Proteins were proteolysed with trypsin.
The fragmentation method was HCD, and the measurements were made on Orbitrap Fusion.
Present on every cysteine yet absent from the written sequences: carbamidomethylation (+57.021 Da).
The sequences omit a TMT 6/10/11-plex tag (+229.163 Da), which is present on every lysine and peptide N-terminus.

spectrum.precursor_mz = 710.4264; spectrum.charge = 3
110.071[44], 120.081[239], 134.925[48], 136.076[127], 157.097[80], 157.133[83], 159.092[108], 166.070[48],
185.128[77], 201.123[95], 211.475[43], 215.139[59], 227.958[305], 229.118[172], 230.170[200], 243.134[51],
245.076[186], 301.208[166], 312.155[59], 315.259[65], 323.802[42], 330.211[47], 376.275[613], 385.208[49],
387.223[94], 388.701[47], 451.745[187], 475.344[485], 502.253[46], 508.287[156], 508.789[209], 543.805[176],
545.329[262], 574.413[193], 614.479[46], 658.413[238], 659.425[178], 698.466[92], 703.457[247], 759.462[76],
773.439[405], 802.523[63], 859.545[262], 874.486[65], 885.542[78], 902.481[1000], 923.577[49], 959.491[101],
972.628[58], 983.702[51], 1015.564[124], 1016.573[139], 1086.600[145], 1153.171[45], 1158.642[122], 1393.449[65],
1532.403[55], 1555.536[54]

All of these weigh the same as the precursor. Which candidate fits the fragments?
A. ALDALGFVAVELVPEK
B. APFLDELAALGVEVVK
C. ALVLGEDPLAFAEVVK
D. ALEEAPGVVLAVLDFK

B, APFLDELAALGVEVVK.

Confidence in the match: very strong, 99%
What each peak is: 902.481 is b6; 376.275 is y1; 475.344 is y2; 773.439 is b5; 545.329 is b3; 859.545 is y6; 703.457 is y4; 120.081 is imm. F; 658.413 is b4; 230.170 is tag ion; 574.413 is y3; 245.076 is int DE; 229.118 is int LD; 301.208 is b1; 1086.600 is b8; 1016.573 is b7 13C; 1015.564 is b7; 201.123 is int LD-CO; 157.133 is int LA-CO; 157.097 is int GV; 185.128 is int LA; 874.486 is a6; 802.523 is y5; 215.139 is int EL-CO; 972.628 is y7; 243.134 is int EL; 385.208 is int ELAA